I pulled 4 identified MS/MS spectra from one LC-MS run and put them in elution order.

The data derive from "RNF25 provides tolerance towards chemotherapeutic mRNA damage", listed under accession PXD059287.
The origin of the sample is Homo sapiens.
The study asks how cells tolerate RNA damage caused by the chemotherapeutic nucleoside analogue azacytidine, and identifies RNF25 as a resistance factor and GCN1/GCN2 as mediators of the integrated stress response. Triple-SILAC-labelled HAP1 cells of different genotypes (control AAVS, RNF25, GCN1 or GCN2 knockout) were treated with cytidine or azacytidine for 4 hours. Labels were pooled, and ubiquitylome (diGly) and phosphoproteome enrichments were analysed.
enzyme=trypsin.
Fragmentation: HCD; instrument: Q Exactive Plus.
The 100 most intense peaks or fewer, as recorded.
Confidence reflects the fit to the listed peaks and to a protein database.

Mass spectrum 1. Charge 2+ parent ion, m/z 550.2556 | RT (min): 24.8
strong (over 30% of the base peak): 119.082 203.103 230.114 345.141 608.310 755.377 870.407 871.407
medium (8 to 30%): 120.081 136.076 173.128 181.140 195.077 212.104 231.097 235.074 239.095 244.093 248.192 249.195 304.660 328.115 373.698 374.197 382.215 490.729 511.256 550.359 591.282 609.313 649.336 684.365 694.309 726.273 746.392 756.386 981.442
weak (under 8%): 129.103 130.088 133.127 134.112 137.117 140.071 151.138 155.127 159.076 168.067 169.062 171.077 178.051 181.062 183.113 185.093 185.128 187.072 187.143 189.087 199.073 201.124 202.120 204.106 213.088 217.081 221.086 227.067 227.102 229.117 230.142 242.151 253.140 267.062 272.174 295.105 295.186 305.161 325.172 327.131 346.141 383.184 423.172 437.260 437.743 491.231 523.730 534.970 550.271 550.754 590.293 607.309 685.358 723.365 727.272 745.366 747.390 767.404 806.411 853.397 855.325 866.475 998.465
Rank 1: TQDFPESNR[Label:13C(6)]
Confidence: highly likely
Next best: none
Modified residues: a heavy SILAC label on R9
Order taken from the database: none
Fragment assignments: 120.081 imm. F, 181.140 y1, 189.087 int(ES-CO), 199.073 int(ES-H2O), 202.120 a2, 212.104 b2-H2O, 213.088 b2-NH3, 217.081 int(ES), 227.102 int(PE), 230.114 b2, 244.093 int(QD), 295.186 y2, 304.660 y5²⁺, 305.161 y5²⁺ isotope, 327.131 b3-H2O, 328.115 b3-NH3, 345.141 b3, 346.141 b3 isotope, 382.215 y3, 490.729 y8-H2O²⁺, 491.231 y8-H2O²⁺ isotope, 511.256 y4, 591.282 y5-NH3, 608.310 y5, 609.313 y5 isotope, 755.377 y6, 756.386 y6 isotope, 870.407 y7, 871.407 y7 isotope, 981.442 y8-NH3, 998.465 y8

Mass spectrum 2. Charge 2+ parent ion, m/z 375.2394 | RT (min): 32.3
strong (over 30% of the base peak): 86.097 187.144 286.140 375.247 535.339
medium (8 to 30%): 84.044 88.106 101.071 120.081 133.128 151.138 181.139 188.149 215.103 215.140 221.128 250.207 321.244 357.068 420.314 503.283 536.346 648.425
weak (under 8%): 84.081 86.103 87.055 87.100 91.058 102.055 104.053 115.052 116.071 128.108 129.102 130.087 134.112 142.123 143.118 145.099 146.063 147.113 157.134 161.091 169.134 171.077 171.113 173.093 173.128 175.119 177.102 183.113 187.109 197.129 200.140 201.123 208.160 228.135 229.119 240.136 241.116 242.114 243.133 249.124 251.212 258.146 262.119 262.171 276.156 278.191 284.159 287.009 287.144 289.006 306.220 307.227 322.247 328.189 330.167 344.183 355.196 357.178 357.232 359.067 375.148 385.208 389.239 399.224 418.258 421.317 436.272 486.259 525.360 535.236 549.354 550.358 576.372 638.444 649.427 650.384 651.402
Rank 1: TLDVAVK[Label:2H(4)]
Confidence: almost certain
Next best: none
Modified residues: a SILAC label on K7
Order taken from the database: none
Fragment assignments: 86.097 imm. L/I, 87.100 imm. L/I isotope, 133.128 y1-H2O, 134.112 y1-NH3, 143.118 int(VA-CO), 151.138 y1, 171.113 int(VA), 187.109 int(DV-CO), 187.144 a2, 188.149 a2 isotope, 197.129 b2-H2O, 201.123 int(LD-CO), 215.103 int(DV), 215.140 b2, 229.119 int(LD), 250.207 y2, 251.212 y2 isotope, 286.140 int(DVA), 287.144 int(DVA) isotope, 321.244 y3, 322.247 y3 isotope, 328.189 int(LDV), 330.167 b3, 385.208 int(DVAV), 399.224 int(LDVA), 420.314 y4, 421.317 y4 isotope, 535.339 y5, 536.346 y5 isotope, 648.425 y6, 649.427 y6 isotope

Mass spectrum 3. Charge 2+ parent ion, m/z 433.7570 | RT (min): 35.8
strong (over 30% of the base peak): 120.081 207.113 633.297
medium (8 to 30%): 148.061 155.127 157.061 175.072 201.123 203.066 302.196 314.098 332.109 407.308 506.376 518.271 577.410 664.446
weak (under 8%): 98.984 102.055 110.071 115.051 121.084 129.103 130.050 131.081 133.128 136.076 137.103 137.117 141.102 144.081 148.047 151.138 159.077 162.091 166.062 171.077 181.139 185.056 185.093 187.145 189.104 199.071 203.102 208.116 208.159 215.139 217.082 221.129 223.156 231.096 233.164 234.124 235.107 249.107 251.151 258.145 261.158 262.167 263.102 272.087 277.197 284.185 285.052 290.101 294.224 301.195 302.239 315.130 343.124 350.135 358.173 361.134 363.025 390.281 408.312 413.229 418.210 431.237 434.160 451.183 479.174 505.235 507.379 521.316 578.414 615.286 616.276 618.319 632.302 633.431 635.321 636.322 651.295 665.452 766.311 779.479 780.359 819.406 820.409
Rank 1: SDSAVLLR[Label:13C(6)]
Confidence: almost certain
Next best: none
Modified residues: a heavy SILAC label on R8
Order taken from the database: none
Fragment assignments: 175.072 a2, 181.139 y1, 185.056 b2-H2O, 203.066 b2, 272.087 b3-H2O, 277.197 y2-NH3, 290.101 b3, 294.224 y2, 343.124 b4-H2O, 361.134 b4, 390.281 y3-NH3, 407.308 y3, 408.312 y3 isotope, 506.376 y4, 507.379 y4 isotope, 577.410 y5, 578.414 y5 isotope, 664.446 y6, 665.452 y6 isotope, 779.479 y7

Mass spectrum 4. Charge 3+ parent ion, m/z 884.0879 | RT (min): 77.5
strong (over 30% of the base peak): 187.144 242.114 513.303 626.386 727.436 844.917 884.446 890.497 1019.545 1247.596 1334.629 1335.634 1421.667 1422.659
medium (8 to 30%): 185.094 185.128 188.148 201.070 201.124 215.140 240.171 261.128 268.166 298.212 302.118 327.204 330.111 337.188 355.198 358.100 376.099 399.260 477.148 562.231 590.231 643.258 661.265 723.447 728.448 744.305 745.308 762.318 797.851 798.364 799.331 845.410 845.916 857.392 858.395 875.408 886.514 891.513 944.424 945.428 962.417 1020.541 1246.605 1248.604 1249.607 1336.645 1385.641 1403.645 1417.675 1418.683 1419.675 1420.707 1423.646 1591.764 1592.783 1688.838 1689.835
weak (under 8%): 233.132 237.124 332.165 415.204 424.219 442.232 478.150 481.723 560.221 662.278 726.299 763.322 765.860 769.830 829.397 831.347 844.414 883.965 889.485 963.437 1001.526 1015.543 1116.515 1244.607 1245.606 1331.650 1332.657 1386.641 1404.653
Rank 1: TC[+125.0477]M[+15.9949]IATISPGISSC[+125.0477]EYTLNTLR[+10.0083]
Confidence: highly likely
Next best: none
Fragment assignments: 185.094 int(SP), 185.128 y1, 187.144 int(TI-CO), 188.148 int(TI-CO) isotope, 201.124 int(IS), 215.140 int(TI), 233.132 int(M[+15.9949]I-CO), 242.114 int(SPG), 261.128 int(M[+15.9949]I), 268.166 int(PGI), 298.212 y2, 302.118 a2, 330.111 b2, 332.165 int(M[+15.9949]IA), 355.198 int(ISPG), 376.099 int(C[+125.0477]M[+15.9949]), 399.260 y3, 442.232 int(PGISS), 477.148 b3, 478.150 b3 isotope, 513.303 y4, 560.221 int(C[+125.0477]M[+15.9949]IA), 590.231 b4, 626.386 y5, 643.258 b5-H2O, 661.265 b5, 727.436 y6, 744.305 b6-H2O, 745.308 b6-H2O isotope, 762.318 b6, 763.322 b6 isotope, 844.917 y14²⁺, 857.392 b7-H2O, 858.395 b7-H2O isotope, 875.408 b7, 890.497 y7, 944.424 b8-H2O, 945.428 b8-H2O isotope, 962.417 b8, 1001.526 y8-H2O, 1019.545 y8, 1020.541 y8 isotope, 1116.515 b10, 1247.596 y9, 1248.604 y9 isotope, 1249.607 y9 2nd isotope, 1334.629 y10, 1335.634 y10 isotope, 1336.645 y10 2nd isotope, 1385.641 b13-H2O, 1386.641 b13-H2O isotope, 1403.645 b13, 1404.653 b13 isotope, 1421.667 y11, 1422.659 y11 isotope, 1591.764 y13, 1688.838 y14, 1689.835 y14 isotope